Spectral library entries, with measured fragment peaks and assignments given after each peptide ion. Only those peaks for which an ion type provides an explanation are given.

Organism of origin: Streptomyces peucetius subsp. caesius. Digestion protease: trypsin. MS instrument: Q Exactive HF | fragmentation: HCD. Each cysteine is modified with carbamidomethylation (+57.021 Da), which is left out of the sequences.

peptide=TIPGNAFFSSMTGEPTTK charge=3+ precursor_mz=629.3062
```
130.087 | 0.044 (y(1)-NH3)
147.113 | 0.061 (y(1))
155.081 | 0.086 (int(PG))
171.113 | 0.049 (int(PT-CO))
187.144 | 1.000 (a(2))
199.108 | 0.048 (int(PT))
215.140 | 0.111 (b(2))
230.150 | 0.059 (y(2)-H2O)
248.161 | 0.139 (y(2))
269.125 | 0.263 (int(PGN))
284.125 | 0.044 (int(GEP))
340.162 | 0.270 (int(PGNA))
428.249 | 0.139 (y(4)-H2O)
446.261 | 0.508 (y(4))
487.232 | 0.162 (int(PGNAF))
557.297 | 0.050 (y(5)-H2O)
632.328 | 0.213 (y(6))
733.375 | 0.340 (y(7))
864.411 | 0.065 (y(8))
951.447 | 0.060 (y(9))
1038.477 | 0.076 (y(10))
1185.541 | 0.084 (y(11))
```
Certainty: 0.99